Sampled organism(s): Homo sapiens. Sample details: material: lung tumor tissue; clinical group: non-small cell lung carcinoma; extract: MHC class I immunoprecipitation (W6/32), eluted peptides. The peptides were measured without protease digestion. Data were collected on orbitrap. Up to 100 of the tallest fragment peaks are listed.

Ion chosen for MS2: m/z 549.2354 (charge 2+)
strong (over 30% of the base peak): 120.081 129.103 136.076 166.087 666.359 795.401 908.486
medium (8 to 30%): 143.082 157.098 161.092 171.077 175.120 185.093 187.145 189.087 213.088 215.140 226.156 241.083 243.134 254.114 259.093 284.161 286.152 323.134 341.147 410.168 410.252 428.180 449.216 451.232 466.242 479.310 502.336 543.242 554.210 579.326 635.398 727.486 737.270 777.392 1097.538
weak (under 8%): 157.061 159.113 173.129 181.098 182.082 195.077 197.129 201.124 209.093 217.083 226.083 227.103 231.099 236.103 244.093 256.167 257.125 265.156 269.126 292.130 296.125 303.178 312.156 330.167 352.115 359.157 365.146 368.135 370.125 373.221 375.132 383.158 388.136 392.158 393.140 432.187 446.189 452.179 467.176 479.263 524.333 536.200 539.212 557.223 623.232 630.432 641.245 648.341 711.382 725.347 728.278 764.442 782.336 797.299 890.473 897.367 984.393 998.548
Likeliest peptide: EEEPSSSSVF - 0.90
Chemical formula: C46H68N10O21
Precursor error: +0.2 ppm
Cleavages seen: 4 of 9
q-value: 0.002
From protein: Amine oxidase [copper-containing] 3 (AOC3, Q16853)
Location: 639-648
Taxon: Homo sapiens
Residues whose order the peaks leave open: P4-S8
Peaks accounted for: 120.08 F immonium | 166.09 y_1 | 231.10 a_2 | 241.08 b_2-H2O | 259.09 b_2 | 265.16 y_2 | 359.16 int(PSSS) | 370.13 b_3-H2O | 388.14 b_3 | 446.19 int(PSSSS) | 467.18 b_4-H2O | 554.21 b_5-H2O | 641.25 b_6-H2O | 728.28 b_7-H2O